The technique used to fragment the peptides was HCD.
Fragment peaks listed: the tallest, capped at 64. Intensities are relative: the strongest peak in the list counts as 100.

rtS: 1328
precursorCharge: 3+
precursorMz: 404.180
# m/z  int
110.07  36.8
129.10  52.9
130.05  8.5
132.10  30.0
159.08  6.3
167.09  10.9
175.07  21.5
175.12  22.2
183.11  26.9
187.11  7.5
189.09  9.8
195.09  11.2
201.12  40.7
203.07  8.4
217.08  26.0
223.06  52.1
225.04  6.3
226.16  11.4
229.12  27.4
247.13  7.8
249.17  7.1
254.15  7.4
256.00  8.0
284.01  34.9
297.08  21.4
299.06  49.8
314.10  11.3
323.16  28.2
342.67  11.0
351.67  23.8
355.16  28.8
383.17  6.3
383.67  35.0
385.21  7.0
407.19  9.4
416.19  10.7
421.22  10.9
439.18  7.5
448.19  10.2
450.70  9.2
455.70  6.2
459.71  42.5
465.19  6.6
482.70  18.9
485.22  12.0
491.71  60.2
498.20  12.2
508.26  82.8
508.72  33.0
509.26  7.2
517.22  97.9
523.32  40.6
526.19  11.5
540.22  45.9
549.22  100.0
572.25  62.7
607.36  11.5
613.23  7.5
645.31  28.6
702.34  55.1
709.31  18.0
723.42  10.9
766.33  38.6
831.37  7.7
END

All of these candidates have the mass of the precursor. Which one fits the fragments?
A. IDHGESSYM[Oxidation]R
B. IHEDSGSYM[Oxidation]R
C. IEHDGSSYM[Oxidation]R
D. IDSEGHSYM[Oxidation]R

D

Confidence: 99%
What each peak is: 549.22 is y9++; 517.22 is y9-CH4SO++; 572.25 is y4; 491.71 is y8++; 702.34 is y6-CH4SO; 540.22 is y9-H2O++; 459.71 is y8-CH4SO++; 201.12 is a2; 766.33 is y6; 110.07 is immonium H; 383.67 is y6++; 355.16 is y5++; 645.31 is y5-CH4SO; 323.16 is y5-CH4SO++; 229.12 is b2; 351.67 is y6-CH4SO++; 175.12 is y1; 482.70 is y8-H2O++; 709.31 is y5; 485.22 is y3; 421.22 is y3-CH4SO; 416.19 is y7-CH4SO++; 448.19 is y7++; 439.18 is y7-H2O++